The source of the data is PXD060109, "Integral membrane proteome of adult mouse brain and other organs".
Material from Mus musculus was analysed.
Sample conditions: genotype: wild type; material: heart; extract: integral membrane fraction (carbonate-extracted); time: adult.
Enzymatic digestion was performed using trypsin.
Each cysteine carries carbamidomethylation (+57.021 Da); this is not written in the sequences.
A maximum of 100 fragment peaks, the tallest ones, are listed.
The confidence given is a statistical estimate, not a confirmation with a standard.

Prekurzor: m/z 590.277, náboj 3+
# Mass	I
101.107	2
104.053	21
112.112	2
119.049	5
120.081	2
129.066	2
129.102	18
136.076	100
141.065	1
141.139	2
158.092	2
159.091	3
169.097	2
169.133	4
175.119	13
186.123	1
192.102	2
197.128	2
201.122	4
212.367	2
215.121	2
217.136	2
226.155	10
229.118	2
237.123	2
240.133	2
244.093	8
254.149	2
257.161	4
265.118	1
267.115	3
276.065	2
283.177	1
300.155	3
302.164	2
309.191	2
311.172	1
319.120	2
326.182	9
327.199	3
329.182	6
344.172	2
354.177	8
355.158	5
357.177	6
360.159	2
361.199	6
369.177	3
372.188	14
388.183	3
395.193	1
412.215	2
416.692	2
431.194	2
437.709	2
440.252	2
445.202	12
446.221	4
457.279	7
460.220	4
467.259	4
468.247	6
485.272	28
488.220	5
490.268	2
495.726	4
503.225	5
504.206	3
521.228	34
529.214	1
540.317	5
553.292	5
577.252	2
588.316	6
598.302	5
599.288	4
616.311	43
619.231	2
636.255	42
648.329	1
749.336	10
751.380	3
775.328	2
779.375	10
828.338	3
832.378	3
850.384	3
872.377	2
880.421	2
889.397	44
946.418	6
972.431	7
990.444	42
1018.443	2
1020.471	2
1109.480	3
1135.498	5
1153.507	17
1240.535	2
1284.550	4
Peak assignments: {"y1 +R": 175.119, "y2 +W": 361.199, "y3 +C": 521.228, "y4 +D": 636.255, "y5 +L": 749.336, "y6 +T(-h2o)": 832.378, "y6++": 416.692, "y7 +G": 889.397, "y7++": 445.202, "y8 +T": 990.444, "y8++": 495.726, "y9 +Y": 1153.507, "y9++": 577.252, "y10 +M": 1284.550, "b2 +KG": 186.123, "b3 +A": 257.161, "b4 +D": 372.188, "b5 +I": 485.272, "b6 +M": 616.311, "b7 +Y": 779.375, "b8 +T": 880.421, "b10 +GT(-h2o)": 1020.471, "y1-NH3": 158.092, "y2-NH3": 344.172, "y3-NH3": 504.206, "y4-NH3": 619.231, "y7-NH3": 872.377, "y8-H2O": 972.431, "y9-H2O": 1135.498, "b2-NH3": 169.097, "b3-NH3": 240.133, "b3-H2O++": 120.081, "b4-H2O": 354.177, "b4-NH3": 355.158, "b5-H2O": 467.259, "b5-NH3": 468.247, "b6-H2O": 598.302, "b6-NH3": 599.288, "b9-H2O++": 460.220, "a1": 101.107, "a5": 457.279, "a6": 588.316, "a7": 751.380, "internal-GA": 129.066, "internal-GT(-h2o)": 141.065, "internal-T(-h2o)L-CO": 169.133, "internal-T(-h2o)L": 197.128, "internal-DI-CO": 201.122, "internal-DI": 229.118, "internal-YT-CO": 237.123, "internal-GAD": 244.093, "internal-GT(-h2o)L": 254.149, "internal-YT": 265.118, "internal-DC": 276.065, "internal-ADI": 300.155, "internal-GADI": 357.177, "internal-DIM": 360.159, "internal-GT(-h2o)LD": 369.177, "internal-ADIM": 431.194, "Imm-M": 104.053, "Imm-Y": 136.076, "Imm-W": 159.091}
Sequences that fit:
  KGADIMYTGT(-h2o)LDCWR 0.80
Observed mass: 1767.809 Da